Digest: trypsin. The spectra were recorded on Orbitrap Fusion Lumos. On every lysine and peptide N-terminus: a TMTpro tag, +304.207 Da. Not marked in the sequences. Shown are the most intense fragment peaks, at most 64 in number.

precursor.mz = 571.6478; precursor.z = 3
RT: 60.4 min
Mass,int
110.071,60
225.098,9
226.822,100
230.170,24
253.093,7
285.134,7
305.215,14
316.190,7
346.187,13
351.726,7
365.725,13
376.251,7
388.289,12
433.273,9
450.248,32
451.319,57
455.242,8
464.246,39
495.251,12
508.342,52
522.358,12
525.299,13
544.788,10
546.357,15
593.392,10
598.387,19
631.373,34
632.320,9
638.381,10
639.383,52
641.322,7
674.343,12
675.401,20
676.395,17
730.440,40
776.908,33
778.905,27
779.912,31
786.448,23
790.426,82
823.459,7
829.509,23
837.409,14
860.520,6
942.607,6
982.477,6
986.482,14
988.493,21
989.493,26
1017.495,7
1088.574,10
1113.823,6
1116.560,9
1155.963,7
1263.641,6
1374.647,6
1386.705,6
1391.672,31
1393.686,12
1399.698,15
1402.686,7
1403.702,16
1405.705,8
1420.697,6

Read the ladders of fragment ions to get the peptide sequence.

The precursor appears at m/z 571.6478 with charge 3+; its neutral mass is 1711.922 Da.

y ions, from the C-terminus, starting at water plus a proton (19.018):
y1 451.319: +432.301 = K(+304.21)
y2 508.342: +57.023 = G
y3 639.383: +131.041 = M
y4 786.448: +147.065 = F
Going from the last y ion to the whole peptide (MH+): 926.48 = a gap, not read here

Reading the b ions from the N-terminus, with a proton (1.007) as the start:
b1 376.251: +375.244 = A with the terminal +304.21
b2 433.273: +57.022 = G
b3 546.357: +113.084 = L/I
b4 675.401: +129.044 = E
b5 790.426: +115.025 = D

Between the cleavages of b 790.426 and y 786.448, by the precursor mass: 137.06 = H

The matching sequence is AGLEDHFMGK, which has a calculated mass of 1711.921 Da. The mass differences alone cannot distinguish L from I.

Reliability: near certain, 99%
Assigned peaks:
y1	451.32
y2	508.34
y3	639.38
y4	786.45
b1	376.25
b2	433.27
b3	546.36
b4	675.40
b5	790.43
b6++	464.25
y8-NH3	1263.64
y8-NH3++	632.32
b6-H2O++	455.24
H immonium	110.07
tag ion	305.22